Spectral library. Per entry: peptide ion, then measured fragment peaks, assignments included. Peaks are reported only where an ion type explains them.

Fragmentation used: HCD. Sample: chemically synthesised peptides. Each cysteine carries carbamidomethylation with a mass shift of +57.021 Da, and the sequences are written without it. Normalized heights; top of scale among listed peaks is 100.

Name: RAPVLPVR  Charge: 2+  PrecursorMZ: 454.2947
112.086 ... 5 [immonium R-NH3]
141.102 ... 3 [int(AP-CO)]
157.108 ... 19 [y1-H2O]
158.092 ... 4 [y1-NH3]
169.096 ... 3 [int(AP)]
169.133 ... 3 [int(PV-CO)]
175.119 ... 63 [y1]
197.128 ... 5 [int(PV)]
200.149 ... 4 [a2]
211.118 ... 5 [b2-NH3]
228.144 ... 11 [b2]
257.160 ... 2 [y2-NH3]
317.704 ... 8 [b6++]
340.724 ... 14 [y6++]
354.214 ... 30 [y3-NH3]
371.243 ... 7 [y3]
424.265 ... 5 [b4]
445.288 ... 9 [parent-H2O++]
445.783 ... 100 [parent-NH3++]
467.296 ... 3 [y4-NH3]
484.321 ... 5 [y4]
509.358 ... 5 [a5]
520.324 ... 2 [b5-NH3]
537.351 ... 49 [b5]
583.389 ... 3 [y5]
680.444 ... 37 [y6]
705.477 ... 24 [a7]
716.442 ... 2 [b7-NH3]
733.471 ... 48 [b7]
751.484 ... 30 [y7]
Certainty: 0.99

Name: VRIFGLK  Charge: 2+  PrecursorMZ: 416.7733
120.081 ... 6 [immonium F]
129.102 ... 86 [y1-H2O]
130.086 ... 64 [y1-NH3]
143.118 ... 2 [int(GL-CO)]
147.113 ... 72 [y1]
171.112 ... 14 [int(GL)]
239.150 ... 16 [b2-NH3]
242.186 ... 2 [y2-H2O]
256.177 ... 10 [b2]
260.197 ... 8 [y2]
261.160 ... 2 [int(IF)]
299.207 ... 3 [y3-H2O]
317.218 ... 29 [y3]
318.181 ... 3 [int(IFG)]
341.265 ... 3 [a3]
352.232 ... 5 [b3-NH3]
369.258 ... 4 [b3]
408.264 ... 3 [parent-NH3++]
464.285 ... 4 [y4]
488.332 ... 6 [a4]
516.329 ... 7 [b4]
545.355 ... 12 [a5]
556.324 ... 6 [b5-NH3]
573.350 ... 88 [b5]
577.371 ... 5 [y5]
658.439 ... 100 [a6]
686.435 ... 50 [b6]
716.448 ... 3 [y6-NH3]
Certainty: 0.98